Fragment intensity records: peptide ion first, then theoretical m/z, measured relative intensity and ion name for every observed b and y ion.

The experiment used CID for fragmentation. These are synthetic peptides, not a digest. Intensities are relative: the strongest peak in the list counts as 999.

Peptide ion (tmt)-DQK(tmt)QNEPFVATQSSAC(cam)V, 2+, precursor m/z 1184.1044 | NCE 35
345.197	80	b1
436.186	20	y4
473.256	30	b2
523.218	40	y5
651.277	50	y6
723.393	380	b8(2+)
752.324	100	y7
772.927	559	b9(2+)
808.446	609	b10(2+)
823.361	80	y8
830.514	180	b3
858.970	310	b11(2+)
922.999	789	b12(2+)
958.572	210	b4
966.515	450	b13(2+)
1010.031	370	b14(2+)
1045.550	559	b15(2+)
1069.498	20	y10
1072.615	420	b5
1125.565	839	b16(2+)
1166.551	450	y11
1201.658	999	b6
1295.594	30	y12
1298.710	50	b7
1409.637	20	y13
1445.779	390	b8
1537.695	40	y14
1544.847	809	b9
1615.884	470	b10
1716.932	160	b11
1844.991	70	b12
1894.953	10	y15
1932.023	10	b13

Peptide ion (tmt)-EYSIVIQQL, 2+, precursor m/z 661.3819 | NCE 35
260.160	180	y2
359.213	10	b1
388.219	240	y3
501.303	270	y4
522.276	30	b2
600.372	150	y5
609.308	20	b3
713.456	10	y6
722.392	240	b4
800.488	10	y7
821.461	839	b5
934.545	999	b6
963.551	10	y8
1062.603	519	b7

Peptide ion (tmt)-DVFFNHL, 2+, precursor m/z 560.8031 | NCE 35
269.161	160	y2
345.197	90	b1
383.204	50	y3
444.266	70	b2
495.256	519	b6(2+)
530.272	40	y4
591.334	210	b3
677.341	20	y5
738.402	270	b4
776.409	40	y6
852.445	999	b5
989.504	20	b6

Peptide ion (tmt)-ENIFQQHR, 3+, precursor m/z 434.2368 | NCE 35
156.593	20	y2(2+)
175.119	90	y1
284.651	30	y4(2+)
312.178	140	y2
358.185	270	y5(2+)
359.213	30	b1
414.727	40	y6(2+)
440.236	240	y3
473.256	400	b2
563.796	80	b7(2+)
568.295	709	y4
586.340	999	b3
715.363	170	y5
733.408	160	b4
861.467	30	b5
989.525	20	b6

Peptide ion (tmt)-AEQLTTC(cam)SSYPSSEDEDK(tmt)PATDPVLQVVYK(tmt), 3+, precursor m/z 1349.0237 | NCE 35
430.250	20	b2
539.339	70	y2
558.308	40	b3
638.407	60	y3
671.393	50	b4
737.476	30	y4
772.440	50	b5
865.534	40	y5
873.488	30	b6
958.585	709	y13(2+)
978.619	50	y6
1016.098	70	y14(2+)
1033.519	50	b7
1080.620	190	y15(2+)
1120.551	40	b8
1138.133	40	y16(2+)
1174.740	699	y8
1202.654	20	y17(2+)
1207.583	50	b9
1244.083	320	b18(2+)
1246.170	30	y18(2+)
1289.767	70	y9
1292.610	50	b19(2+)
1328.128	70	b20(2+)
1338.213	50	y20(2+)
1370.646	130	b10
1378.652	40	b21(2+)
1390.814	20	y10
1419.744	80	y21(2+)
1436.166	999	b22(2+)
1461.851	20	y11
1463.260	50	y22(2+)
1484.692	10	b23(2+)
1506.776	60	y23(2+)
1534.226	60	b24(2+)
1554.731	20	b12
1558.904	170	y12
1586.792	50	y24(2+)
1590.768	40	b25(2+)
1637.316	50	y25(2+)
1654.798	60	b26(2+)
1687.839	70	y26(2+)
1704.332	80	b27(2+)
1744.381	30	y27(2+)
1753.866	110	b28(2+)
1770.805	40	b14
1808.411	40	y28(2+)
1835.398	50	b29(2+)
1872.932	20	y29(2+)
1885.832	100	b15
1916.162	30	y13

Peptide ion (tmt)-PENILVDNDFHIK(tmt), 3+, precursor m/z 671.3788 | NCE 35
313.713	310	y3(2+)
376.276	869	y1
387.247	280	y4(2+)
444.761	90	y5(2+)
456.266	80	b2
489.360	999	y2
501.782	260	y6(2+)
559.296	90	y7(2+)
570.308	140	b3
608.830	50	y8(2+)
626.419	470	y3
665.372	40	y9(2+)
683.393	270	b4
721.914	10	y10(2+)
762.388	699	b11(2+)
773.487	130	y4
778.935	40	y11(2+)
796.477	360	b5
818.930	300	b12(2+)
843.457	20	y12(2+)
888.514	50	y5
895.545	260	b6
1002.557	40	y6
1010.572	370	b7
1117.584	70	y7
1124.615	40	b8
1216.652	30	y8
1239.642	250	b9
1386.710	210	b10

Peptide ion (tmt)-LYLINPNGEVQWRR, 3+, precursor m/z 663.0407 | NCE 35
323.183	17	y4(2+)
331.220	17	y2
343.254	237	b1
372.717	237	y5(2+)
437.238	34	y6(2+)
465.749	85	y7(2+)
506.318	423	b2
517.299	51	y3
522.770	34	y8(2+)
571.297	271	y9(2+)
619.402	965	b3
628.318	406	y10(2+)
645.358	237	y4
684.860	119	y11(2+)
732.486	677	b4
741.402	271	y12(2+)
744.426	68	y5
822.934	999	y13(2+)
846.529	863	b5
873.469	34	y6
907.002	863	b13(2+)
930.490	68	y7
943.581	17	b6
1057.624	34	b7
1141.586	51	y9
1243.688	85	b9
1470.815	17	b11

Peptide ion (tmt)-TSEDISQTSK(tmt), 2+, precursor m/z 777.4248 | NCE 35
331.218	70	b1
376.276	120	y1
418.250	50	b2
463.308	120	y2
547.292	110	b3
564.355	160	y3
662.319	999	b4
692.414	100	y4
862.436	90	b6
892.530	619	y6
990.494	100	b7
1007.557	180	y7
1091.542	70	b8
1136.600	70	y8
1178.574	40	b9
1223.632	160	y9

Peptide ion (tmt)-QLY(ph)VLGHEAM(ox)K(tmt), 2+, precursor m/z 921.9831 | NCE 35
358.229	460	b1
376.276	809	y1
459.239	150	y6(2+)
471.313	250	b2
523.311	130	y2
560.791	20	b7(2+)
594.348	500	y3
625.313	30	b8(2+)
660.831	70	b9(2+)
714.343	500	b3
723.391	290	y4
734.349	160	b10(2+)
743.372	50	y10(2+)
813.411	999	b4
860.450	589	y5
926.495	230	b5
983.516	310	b6
1030.555	290	y7
1120.575	450	b7
1129.624	250	y8
1249.618	609	b8
1320.655	240	b9
1372.653	210	y9
1467.690	330	b10
1485.737	310	y10

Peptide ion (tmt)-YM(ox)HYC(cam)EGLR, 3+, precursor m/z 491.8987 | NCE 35
175.119	50	y1
288.203	20	y2
317.652	40	y5(2+)
339.168	380	b3(2+)
345.224	200	y3
393.234	40	b1
399.184	420	y6(2+)
420.699	230	b4(2+)
467.714	90	y7(2+)
474.267	380	y4
500.715	50	b5(2+)
540.269	180	b2
541.231	80	y8(2+)
565.236	110	b6(2+)
593.747	120	b7(2+)
634.298	999	y5
650.289	70	b8(2+)
677.328	529	b3
797.361	509	y6
840.391	20	b4
934.420	10	y7

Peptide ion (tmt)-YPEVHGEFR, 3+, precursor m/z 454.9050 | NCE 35
175.119	20	y1
322.187	420	y2
323.159	909	y5(2+)
372.693	759	y6(2+)
393.234	110	b1
428.232	350	b5(2+)
437.214	30	y7(2+)
485.741	70	y8(2+)
490.286	10	b2
508.251	959	y4
521.264	340	b7(2+)
594.798	40	b8(2+)
619.329	999	b3
645.310	230	y5
718.397	549	b4
744.379	20	y6

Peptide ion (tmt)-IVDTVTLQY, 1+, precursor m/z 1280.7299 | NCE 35
442.323	50	b2
557.350	400	b3
658.397	220	b4
757.466	450	b5
839.415	30	y7
858.513	440	b6
971.597	490	b7
1099.656	999	b8

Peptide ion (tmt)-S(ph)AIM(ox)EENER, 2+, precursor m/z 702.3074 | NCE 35
304.162	210	y2
338.648	10	y5(2+)
397.169	480	b1
418.204	619	y3
468.206	110	b2
547.247	779	y4
581.290	999	b3
676.290	519	y5
728.325	250	b4
823.325	659	y6
857.368	390	b5
936.409	280	y7
986.410	390	b6
1007.446	869	y8
1100.453	130	b7
1229.496	280	b8